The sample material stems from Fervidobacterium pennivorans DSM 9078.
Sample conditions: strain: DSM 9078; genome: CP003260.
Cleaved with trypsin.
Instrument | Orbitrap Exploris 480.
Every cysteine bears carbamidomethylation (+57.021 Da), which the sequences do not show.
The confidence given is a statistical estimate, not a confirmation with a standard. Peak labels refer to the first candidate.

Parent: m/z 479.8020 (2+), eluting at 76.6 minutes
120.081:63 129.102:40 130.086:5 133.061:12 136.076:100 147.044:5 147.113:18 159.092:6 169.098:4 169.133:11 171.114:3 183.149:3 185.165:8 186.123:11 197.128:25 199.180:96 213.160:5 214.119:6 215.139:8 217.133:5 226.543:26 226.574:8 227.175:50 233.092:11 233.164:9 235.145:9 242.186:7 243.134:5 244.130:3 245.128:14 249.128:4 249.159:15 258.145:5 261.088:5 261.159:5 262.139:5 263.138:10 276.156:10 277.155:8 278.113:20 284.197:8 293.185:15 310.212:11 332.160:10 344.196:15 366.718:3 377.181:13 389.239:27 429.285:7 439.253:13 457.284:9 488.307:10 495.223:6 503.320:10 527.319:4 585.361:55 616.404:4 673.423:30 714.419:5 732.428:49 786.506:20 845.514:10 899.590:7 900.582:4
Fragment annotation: y1 +K 147.113, y2 +E 276.156, y3 +I 389.239, y4 +V 488.307, y5 +P 585.361, y5^2 293.185, y6 +F 732.428, y6^2 366.718, y7 +L 845.514, b2 +LL 227.175, y1-18 129.102, y1-17 130.086, y2-18 258.145, y6-18 714.419, a2 199.180, internal-PV-28 169.133, internal-VI-28 185.165, internal-PV 197.128, internal-VI 213.160, internal-IE-28 215.139, internal-FP-28 217.133, internal-LF-28 233.164, internal-IE 243.134, internal-FP 245.128, internal-LF 261.159, internal-PVI 310.212, internal-FPV 344.196, internal-PVIE 439.253, internal-LFPV 457.284, imm(F) 120.081
Rank 1: LLFPVIEK
Match confidence: 0.99
PTMs: none
Share of listed intensity explained: 60%
Protein match: Radical SAM family uncharacterized protein (Ferpe_1088, H9UCF0)
Location: 498-505
Observed mass: 957.589 Da
Residues whose order the peaks leave open: none
Looks chimeric with: YNVYIIGLLKDK, 3+, precursor 480.28. Ions: y2 262.139, b2 278.113, b3 377.181, y4 503.320, y5 616.404, y6 673.423, y7 786.506, y8 899.590